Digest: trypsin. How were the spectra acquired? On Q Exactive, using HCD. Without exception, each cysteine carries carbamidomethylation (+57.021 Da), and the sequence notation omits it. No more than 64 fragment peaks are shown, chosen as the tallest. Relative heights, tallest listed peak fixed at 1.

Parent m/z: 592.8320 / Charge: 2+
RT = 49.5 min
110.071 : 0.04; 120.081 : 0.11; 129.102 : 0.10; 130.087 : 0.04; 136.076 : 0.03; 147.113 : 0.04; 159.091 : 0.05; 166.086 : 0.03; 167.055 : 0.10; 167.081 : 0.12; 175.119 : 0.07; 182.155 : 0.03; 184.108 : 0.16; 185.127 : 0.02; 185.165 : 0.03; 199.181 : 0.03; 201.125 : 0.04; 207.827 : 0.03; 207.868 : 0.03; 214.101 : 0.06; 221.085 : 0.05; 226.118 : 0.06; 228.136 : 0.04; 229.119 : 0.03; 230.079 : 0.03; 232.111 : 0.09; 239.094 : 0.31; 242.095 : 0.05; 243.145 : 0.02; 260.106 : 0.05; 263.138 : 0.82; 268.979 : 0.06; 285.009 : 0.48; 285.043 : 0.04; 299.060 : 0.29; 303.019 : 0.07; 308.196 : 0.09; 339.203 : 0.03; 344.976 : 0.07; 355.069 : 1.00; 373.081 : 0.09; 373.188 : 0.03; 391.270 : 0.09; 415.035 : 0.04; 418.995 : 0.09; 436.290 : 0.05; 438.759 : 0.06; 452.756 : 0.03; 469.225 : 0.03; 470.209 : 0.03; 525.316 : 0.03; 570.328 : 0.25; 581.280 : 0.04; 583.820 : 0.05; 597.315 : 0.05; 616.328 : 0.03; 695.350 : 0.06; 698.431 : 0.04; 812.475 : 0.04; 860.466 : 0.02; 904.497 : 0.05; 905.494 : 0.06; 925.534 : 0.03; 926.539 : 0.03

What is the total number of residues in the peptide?
Residues: 10.

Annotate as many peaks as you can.
F immonium at 120.081, y1 at 166.086, a2 at 232.111, b2-H2O at 242.095, b2 at 260.106, y2 at 263.138, int(PPL) at 308.196, b3 at 373.188, int(KPPL) at 436.290, b8-H2O++ at 452.756, b4-H2O at 469.225, b4-NH3 at 470.209, y5 at 570.328, parent-H2O++ at 583.820, b5-H2O at 597.315, b6-NH3 at 695.350, y6 at 698.431, y7 at 812.475, b8-H2O at 904.497, b8-NH3 at 905.494, y8 at 925.534

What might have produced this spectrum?
QMLNKPPLPF (firm, 99%)

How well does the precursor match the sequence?
Using the theoretical m/z of 592.8285, one obtains an error of +6.0 ppm.

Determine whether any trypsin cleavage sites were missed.
Zero.

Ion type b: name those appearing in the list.
b2 and b3.

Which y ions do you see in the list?
y1, y2, y5, y6, y7 and y8.